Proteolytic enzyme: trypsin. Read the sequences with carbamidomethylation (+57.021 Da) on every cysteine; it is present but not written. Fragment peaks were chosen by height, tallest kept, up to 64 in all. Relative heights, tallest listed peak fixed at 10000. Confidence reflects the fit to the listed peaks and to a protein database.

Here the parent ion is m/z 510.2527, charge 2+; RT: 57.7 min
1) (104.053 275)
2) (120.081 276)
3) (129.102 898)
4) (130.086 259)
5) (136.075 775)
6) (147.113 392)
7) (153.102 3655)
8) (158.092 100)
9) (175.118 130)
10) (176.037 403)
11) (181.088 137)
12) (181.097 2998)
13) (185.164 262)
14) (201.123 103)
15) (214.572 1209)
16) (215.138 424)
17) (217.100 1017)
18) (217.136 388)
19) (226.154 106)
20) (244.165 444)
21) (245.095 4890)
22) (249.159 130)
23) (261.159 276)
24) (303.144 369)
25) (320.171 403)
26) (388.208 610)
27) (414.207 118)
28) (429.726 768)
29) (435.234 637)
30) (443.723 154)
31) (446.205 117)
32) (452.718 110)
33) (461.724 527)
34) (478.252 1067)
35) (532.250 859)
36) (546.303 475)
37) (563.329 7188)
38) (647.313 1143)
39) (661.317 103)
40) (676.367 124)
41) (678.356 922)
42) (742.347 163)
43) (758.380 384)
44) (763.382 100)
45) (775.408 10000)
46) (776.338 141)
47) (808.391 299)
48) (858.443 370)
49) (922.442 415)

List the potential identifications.
PM(+15.99)PDYRPK, 0.99

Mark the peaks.
ion	m/z
imm M	104.053
y1-H2O	129.102
y1-NH3	130.086
imm Y	136.075
y1	147.113
b2-CH4SO	181.097
a2	217.100
y2-H2O	226.154
y2	244.165
b2	245.095
internal YR	320.171
y6^2	388.208
y7-CH4SO^2	429.726
y7-H2O^2	452.718
y7^2	461.724
precursor-CH4SO^2	478.252
internal PDYR	532.250
y4-NH3	546.303
y4	563.329
y5	678.356
y6-NH3	758.380
y6	775.408
b6	776.338
y7-CH4SO	858.443
y7	922.442